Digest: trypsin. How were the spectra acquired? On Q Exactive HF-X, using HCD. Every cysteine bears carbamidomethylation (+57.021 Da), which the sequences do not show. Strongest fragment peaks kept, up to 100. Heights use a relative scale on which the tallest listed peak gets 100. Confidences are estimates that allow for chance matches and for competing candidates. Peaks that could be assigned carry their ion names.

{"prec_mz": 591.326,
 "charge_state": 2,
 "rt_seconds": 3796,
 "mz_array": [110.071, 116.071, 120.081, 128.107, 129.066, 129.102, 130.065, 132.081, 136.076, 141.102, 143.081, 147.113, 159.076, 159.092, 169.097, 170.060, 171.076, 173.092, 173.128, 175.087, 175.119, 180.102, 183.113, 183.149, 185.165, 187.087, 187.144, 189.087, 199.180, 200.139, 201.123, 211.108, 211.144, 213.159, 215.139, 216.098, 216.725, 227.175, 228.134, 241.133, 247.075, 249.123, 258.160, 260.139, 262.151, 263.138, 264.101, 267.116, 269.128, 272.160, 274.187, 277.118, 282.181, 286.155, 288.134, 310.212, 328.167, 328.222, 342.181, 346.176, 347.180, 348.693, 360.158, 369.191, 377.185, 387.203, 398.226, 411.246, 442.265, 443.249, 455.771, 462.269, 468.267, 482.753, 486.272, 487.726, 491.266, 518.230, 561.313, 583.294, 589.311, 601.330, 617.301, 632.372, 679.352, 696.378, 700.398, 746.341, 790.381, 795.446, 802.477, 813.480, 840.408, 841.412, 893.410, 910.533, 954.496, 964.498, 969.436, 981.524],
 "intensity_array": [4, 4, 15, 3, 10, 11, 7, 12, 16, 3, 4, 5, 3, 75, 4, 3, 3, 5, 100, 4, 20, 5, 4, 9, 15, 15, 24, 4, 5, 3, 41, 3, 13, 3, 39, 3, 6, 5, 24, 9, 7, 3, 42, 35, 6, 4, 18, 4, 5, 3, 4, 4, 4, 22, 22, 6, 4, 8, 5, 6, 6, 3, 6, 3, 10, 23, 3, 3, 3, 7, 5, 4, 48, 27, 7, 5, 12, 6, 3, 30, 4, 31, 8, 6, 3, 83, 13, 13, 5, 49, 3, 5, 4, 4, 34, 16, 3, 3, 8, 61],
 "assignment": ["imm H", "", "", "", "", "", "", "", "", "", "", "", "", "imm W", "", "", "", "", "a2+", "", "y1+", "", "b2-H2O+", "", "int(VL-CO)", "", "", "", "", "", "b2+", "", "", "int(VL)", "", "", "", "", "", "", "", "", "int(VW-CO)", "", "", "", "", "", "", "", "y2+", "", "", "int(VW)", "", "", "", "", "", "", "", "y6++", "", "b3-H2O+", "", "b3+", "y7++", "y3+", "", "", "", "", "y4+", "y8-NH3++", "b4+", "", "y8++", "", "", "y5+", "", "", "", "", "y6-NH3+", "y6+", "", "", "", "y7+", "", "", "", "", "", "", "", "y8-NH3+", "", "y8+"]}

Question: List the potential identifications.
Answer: {"TVWVLDGHVR": "99%"}
Likely interfering peptide: TWFEVNNDR (2+), giving b2+ = 288.134, y4+ = 518.230, y5+ = 617.301, y6+ = 746.341, y7+ = 893.410